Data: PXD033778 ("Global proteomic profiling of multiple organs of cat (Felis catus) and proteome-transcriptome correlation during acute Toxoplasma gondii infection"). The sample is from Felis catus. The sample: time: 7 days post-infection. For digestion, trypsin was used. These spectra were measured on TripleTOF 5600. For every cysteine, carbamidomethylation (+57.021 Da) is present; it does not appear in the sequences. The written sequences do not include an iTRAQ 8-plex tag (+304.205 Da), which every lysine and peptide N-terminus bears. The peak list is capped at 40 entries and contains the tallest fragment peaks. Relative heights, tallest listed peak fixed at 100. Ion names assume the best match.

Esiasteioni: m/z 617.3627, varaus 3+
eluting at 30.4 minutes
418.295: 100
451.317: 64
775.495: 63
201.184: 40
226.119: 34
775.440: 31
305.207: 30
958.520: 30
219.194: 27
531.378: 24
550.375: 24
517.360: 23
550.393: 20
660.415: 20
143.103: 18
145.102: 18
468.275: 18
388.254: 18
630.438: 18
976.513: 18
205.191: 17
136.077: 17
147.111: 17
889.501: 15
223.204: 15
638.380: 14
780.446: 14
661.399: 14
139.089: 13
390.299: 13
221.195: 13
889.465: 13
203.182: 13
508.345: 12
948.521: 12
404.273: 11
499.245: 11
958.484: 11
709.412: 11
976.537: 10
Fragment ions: 451.317 is y1+ +K, 550.393 is y2+ +V, 775.495 is y4+ +PQ, 388.254 is y4++, 418.295 is b1+ +I, 531.378 is b2+ +L, 660.415 is b3+ +E, 775.440 is b4+ +D, 889.501 is b5+ +N, 976.537 is b6+ +S, 958.520 is b6-H2O+, 390.299 is a1+, 948.521 is a6+, 226.119 is int(PQ)
Proposed peptide: ILEDNSVPQVK (99%)
Modifications: only the fixed ones; Share of listed intensity explained: 50%; Bond coverage: 9 of 10; Source protein: Pyruvate dehydrogenase E1 component subunit beta (PDHB, A0ABI7YSZ8); Organism: Felis catus; Order taken from the database: P8-Q9